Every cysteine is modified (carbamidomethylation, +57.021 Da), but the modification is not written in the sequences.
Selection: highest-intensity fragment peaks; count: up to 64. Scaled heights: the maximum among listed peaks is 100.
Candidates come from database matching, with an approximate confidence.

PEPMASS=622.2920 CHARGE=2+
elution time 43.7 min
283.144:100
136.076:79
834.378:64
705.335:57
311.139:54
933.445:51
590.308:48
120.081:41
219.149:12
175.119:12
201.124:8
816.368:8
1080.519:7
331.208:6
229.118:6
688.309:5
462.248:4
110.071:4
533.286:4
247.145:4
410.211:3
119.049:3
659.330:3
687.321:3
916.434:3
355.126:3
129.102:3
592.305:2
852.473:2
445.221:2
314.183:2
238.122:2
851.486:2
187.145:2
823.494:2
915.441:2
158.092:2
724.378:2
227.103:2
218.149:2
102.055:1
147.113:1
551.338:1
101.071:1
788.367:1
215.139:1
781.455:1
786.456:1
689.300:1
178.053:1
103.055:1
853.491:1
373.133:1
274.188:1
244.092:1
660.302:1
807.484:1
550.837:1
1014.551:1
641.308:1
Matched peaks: 175.12 [y1]; 274.19 [y2]; 331.21 [y3]; 462.25 [y4]; 533.29 [y5]; 590.31 [y6]; 705.34 [y7]; 834.38 [y8]; 933.45 [y9]; 1080.52 [y10]; 311.14 [b2]; 410.21 [b3]; 158.09 [y1-NH3]; 314.18 [y3-NH3]; 445.22 [y4-NH3]; 688.31 [y7-NH3]; 816.37 [y8-H2O]; 915.44 [y9-H2O]; 283.14 [a2]; 201.12 [internal VE-CO]; 219.15 [internal FV-CO]; 229.12 [internal VE]; 244.09 [internal N[Deamidated]GA]; 247.15 [internal FV]; 373.13 [internal EN[Deamidated]GA]; 102.06 [Imm-E]; 120.08 [Imm-F]; 136.08 [Imm-Y]
Assignment: YFVEN[Deamidated]GAMGVR, 0.99
Mods: deamidation on N5 | Formula: C55H82N14O17S | Calculated mass: 1242.5703 Da | Mass error: -0.7 ppm | Intensity explained: 91% | Observed mass: 1242.569 Da | Order not shown by the fragments: none

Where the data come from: Digestion protease: trypsin. MS instrument: Q Exactive | fragmentation: HCD.